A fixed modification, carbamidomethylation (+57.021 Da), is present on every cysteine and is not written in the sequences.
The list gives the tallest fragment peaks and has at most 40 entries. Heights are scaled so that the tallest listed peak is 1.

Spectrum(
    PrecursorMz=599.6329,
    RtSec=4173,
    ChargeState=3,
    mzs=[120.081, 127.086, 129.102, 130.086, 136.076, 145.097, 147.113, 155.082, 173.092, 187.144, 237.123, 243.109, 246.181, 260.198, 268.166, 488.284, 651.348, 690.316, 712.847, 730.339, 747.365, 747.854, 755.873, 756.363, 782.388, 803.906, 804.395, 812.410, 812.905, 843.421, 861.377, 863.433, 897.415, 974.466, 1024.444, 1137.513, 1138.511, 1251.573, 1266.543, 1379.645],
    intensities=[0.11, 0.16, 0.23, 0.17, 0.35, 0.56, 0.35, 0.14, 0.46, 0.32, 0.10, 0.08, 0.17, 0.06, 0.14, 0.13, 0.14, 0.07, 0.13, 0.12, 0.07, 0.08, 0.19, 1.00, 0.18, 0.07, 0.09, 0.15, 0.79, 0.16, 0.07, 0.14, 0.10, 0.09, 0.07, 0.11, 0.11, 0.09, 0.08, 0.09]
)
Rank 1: ATLSQ(+0.98)RLEDMYNQVK
Confidence: good
Modified residues: deamidation on Q5; Formula: C76H125N21O27S; Monoisotopic mass: 1795.8774 Da; Mass error: -0.3 ppm; Intensity explained: 72%; Backbone bonds with an ion: 10 of 14; Protein match: Apolipoprotein A-I (LOC127362115, A0A8P4GDQ8); Position in protein: 64-78; Taxon: Dicentrarchus labrax; Measured neutral mass: 1795.877 Da; Residues whose order the peaks leave open: Q5-E8, N12-Q13
Marked peaks: 129.102 is y1-H2O | 130.086 is y1-NH3 | 136.076 is Y immonium | 145.097 is a2 | 147.113 is y1 | 155.082 is b2-H2O | 173.092 is b2 | 243.109 is int. NQ | 246.181 is y2 | 268.166 is b3-H2O | 488.284 is y4 | 651.348 is y5 | 712.847 is y11++ | 747.365 is y12-H2O++ | 747.854 is y12-NH3++ | 756.363 is y12++ | 782.388 is y6 | 803.906 is y13-H2O++ | 804.395 is y13-NH3++ | 812.905 is y13++ | 863.433 is y14++ | 897.415 is y7

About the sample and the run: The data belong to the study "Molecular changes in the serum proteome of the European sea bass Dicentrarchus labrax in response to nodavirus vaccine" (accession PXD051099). Species: Dicentrarchus labrax. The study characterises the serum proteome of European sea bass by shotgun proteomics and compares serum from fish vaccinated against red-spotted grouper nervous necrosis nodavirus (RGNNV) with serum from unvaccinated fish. Conditions of this sample: material: blood serum. Protease: trypsin. The mass spectrometer used for acquisition was Orbitrap Exploris 480.